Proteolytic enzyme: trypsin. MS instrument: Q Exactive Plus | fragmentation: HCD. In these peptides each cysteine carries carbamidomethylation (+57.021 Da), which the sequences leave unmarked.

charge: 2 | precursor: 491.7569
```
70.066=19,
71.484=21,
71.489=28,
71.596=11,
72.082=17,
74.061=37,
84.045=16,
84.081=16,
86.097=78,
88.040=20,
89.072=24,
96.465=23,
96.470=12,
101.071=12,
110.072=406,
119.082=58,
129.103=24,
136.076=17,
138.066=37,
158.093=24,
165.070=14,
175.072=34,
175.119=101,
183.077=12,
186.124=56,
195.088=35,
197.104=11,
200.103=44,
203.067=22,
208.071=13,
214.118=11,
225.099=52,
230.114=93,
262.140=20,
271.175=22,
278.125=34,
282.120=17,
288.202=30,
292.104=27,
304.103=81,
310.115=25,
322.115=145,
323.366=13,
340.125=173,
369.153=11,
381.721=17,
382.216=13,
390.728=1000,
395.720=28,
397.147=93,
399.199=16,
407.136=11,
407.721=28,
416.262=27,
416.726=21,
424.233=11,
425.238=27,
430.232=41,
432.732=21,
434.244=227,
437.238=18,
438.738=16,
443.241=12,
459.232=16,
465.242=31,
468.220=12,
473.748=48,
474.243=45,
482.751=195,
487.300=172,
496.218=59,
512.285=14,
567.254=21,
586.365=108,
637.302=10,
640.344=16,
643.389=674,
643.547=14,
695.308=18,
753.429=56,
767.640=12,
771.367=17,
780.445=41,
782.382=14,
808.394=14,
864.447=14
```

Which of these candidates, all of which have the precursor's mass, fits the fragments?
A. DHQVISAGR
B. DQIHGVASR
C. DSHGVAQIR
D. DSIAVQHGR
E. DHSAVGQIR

Result: C, DSHGVAQIR.

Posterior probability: 99%
What each peak is:
72.082,imm(V)
84.045,imm(Q-NH3)
86.097,imm(L/I)
88.040,a1
101.071,imm(Q)
110.072,imm(H)
158.093,y1-NH3
175.072,a2
175.119,y1
195.088,internal HG
197.104,internal SH-CO
200.103,internal AQ
203.067,b2
225.099,internal SH
271.175,y2-NH3
282.120,internal SHG
288.202,y2
322.115,b3-H2O
340.125,b3
369.153,a4
382.216,y7-NH3 2+
390.728,y7 2+
397.147,b4
416.262,y3
425.238,y8-H2O 2+
434.244,y8 2+
468.220,a5
482.751,precursor-H2O 2+
487.300,y4
496.218,b5
567.254,b6
586.365,y5
643.389,y6
695.308,b7
780.445,y7
808.394,b8